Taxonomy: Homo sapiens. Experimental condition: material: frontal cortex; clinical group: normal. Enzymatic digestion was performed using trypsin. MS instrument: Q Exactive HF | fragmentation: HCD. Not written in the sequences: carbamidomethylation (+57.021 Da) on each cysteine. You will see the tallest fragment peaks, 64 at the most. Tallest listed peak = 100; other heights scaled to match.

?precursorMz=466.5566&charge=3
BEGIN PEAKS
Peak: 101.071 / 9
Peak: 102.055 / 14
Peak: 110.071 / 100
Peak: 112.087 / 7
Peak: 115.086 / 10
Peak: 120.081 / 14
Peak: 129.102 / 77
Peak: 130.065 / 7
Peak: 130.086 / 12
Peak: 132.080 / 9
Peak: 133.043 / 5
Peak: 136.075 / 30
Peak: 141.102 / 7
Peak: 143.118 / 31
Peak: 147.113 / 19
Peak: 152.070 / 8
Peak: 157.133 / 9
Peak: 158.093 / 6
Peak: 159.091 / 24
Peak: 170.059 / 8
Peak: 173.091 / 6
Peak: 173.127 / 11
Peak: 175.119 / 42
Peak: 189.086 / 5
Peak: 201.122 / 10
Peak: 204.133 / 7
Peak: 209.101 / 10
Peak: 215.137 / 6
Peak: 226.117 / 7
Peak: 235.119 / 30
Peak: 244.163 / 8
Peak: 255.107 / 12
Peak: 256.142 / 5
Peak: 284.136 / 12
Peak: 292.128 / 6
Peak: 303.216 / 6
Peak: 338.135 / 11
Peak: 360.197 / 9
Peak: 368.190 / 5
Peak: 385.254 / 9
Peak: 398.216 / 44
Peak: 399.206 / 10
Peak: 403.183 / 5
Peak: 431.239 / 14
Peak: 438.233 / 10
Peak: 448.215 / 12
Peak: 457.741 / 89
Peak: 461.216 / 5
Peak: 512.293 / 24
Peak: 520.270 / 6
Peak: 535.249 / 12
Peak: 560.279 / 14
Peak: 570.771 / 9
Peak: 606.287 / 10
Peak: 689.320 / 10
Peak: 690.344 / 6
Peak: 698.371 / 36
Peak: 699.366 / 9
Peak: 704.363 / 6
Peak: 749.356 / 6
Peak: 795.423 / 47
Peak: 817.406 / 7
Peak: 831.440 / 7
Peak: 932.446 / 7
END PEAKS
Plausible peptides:
  WAAHDKEEAANR (confidence 0.99)
Mods: none; Mass error: -0.3 ppm; Share of listed intensity explained: 29%; Backbone bonds with an ion: 10 of 11; Protein: Contactin-1 (CNTN1, Q12860); Protein positions: 845-856; Protein's organism: Homo sapiens; Specificity: one end was not made by the enzyme; Order not shown by the fragments: A10-N11
Peaks accounted for: {"y1": 175.119, "y3": 360.197, "y4": 431.239, "y5": 560.279, "y6": 689.320, "y7": 817.406, "y8": 932.446, "y9 2+": 535.249, "y10 2+": 570.771, "y11 2+": 606.287, "y1-NH3": 158.093, "b4-H2O": 448.215, "immonium E": 102.055, "immonium H": 110.071, "immonium R-NH3": 112.087, "immonium W": 159.091}